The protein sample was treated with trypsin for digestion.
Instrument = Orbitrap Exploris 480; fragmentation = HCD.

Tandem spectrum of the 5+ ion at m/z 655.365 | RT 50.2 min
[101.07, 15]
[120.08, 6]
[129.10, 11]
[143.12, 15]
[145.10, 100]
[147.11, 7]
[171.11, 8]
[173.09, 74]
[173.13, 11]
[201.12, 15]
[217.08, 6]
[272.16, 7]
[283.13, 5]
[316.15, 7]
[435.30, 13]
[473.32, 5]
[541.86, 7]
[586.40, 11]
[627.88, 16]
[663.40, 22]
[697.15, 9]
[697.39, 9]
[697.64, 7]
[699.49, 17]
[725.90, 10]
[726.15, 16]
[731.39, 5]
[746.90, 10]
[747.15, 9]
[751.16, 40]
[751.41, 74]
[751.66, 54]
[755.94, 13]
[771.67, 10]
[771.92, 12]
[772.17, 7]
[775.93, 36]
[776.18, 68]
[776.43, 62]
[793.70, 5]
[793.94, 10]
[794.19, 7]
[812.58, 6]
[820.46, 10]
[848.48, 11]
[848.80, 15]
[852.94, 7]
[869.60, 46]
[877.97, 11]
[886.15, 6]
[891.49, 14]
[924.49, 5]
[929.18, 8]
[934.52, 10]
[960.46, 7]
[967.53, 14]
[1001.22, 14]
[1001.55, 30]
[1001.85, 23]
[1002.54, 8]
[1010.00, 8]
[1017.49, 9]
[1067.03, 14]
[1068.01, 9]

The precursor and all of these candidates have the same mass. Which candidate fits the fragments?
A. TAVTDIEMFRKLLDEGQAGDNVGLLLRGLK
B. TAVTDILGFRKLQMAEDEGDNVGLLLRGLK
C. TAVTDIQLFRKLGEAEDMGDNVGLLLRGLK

The answer is TAVTDIEMFRKLLDEGQAGDNVGLLLRGLK, option A.

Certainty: fairly high, 90%
Identified fragments: {"101.07": "imm(Q)", "120.08": "imm(F)", "129.10": "y1-H2O+", "143.12": "int(AV-CO)", "145.10": "a2+", "147.11": "y1+", "171.11": "int(AV)", "173.09": "b2+", "173.13": "int(VT-CO)", "201.12": "int(VT)", "217.08": "int(TD)", "272.16": "b3+", "316.15": "int(VTD)", "435.30": "y8++", "473.32": "y4+", "541.86": "y10++", "586.40": "y5+", "627.88": "y12++", "663.40": "y13++", "699.49": "y6+", "751.41": "b13-NH3++", "755.94": "y15++", "812.58": "y7+", "820.46": "y16++", "848.48": "y23+++", "869.60": "y8+", "877.97": "y17++", "891.49": "y24+++", "929.18": "y25+++", "934.52": "y18++", "967.53": "y26+++", "1001.22": "y27+++", "1001.55": "y27+++ isotope"}